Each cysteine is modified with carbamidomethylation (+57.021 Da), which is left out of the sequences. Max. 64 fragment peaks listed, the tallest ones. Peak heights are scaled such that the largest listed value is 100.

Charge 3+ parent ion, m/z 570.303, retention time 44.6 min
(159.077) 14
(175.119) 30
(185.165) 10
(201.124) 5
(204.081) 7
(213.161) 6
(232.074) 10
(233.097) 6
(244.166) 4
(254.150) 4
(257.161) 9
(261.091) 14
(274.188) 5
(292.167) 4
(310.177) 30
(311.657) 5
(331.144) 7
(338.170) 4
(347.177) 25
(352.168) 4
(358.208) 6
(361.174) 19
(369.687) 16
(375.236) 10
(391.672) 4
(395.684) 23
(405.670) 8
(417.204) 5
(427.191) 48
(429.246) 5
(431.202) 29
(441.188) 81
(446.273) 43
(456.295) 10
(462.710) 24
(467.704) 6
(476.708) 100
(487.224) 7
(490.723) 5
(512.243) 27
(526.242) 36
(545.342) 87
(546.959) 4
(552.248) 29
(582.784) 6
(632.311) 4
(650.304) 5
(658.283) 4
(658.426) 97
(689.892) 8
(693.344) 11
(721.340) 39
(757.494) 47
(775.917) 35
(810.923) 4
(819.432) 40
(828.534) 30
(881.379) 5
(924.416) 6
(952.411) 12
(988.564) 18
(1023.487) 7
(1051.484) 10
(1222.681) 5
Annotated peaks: 175.119: y1 +R, 274.188: y2 +V, 375.236: y3 +T, 446.273: y4 +A, 545.342: y5 +V, 658.426: y6 +I, 757.494: y7 +V, 828.534: y8 +A, 988.564: y9 +C, 1222.681: y11 +PH, 689.892: y12++ +R, 775.917: y14++ +GD, 819.432: y15++ +S, 159.077: b2 +AS, 487.224: b5 +GDR, 721.340: b7 +PH, 361.174: b7++, 441.188: b8++ +C, 952.411: b9 +A, 476.708: b9++, 1051.484: b10 +V, 526.242: b10++, 582.784: b11++ +I, 257.161: y2-NH3, 358.208: y3-NH3, 429.246: y4-NH3, 810.923: y15-NH3++, 352.168: b7-H2O++, 467.704: b9-H2O++, 693.344: a7, 924.416: a9, 1023.487: a10, 185.165: VI-CO internal, 201.124: TV internal, 204.081: CA-CO internal, 213.161: VI internal, 232.074: CA internal, 331.144: CAV internal
Top hit: ASGDRPHCAVIVATVR (0.99)
Modified residues: only the fixed ones
Elemental formula: C71H121N25O22S
Monoisotopic mass: 1707.8839 Da
Matched intensity: 72%
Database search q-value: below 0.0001
Residues whose order the peaks leave open: G3-D4, P6-H7

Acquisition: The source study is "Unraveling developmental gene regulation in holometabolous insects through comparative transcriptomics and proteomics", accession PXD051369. This sample is of Bombyx mori origin. The digestion used trypsin. Spectra were acquired by HCD fragmentation; the instrument was Orbitrap Exploris 480.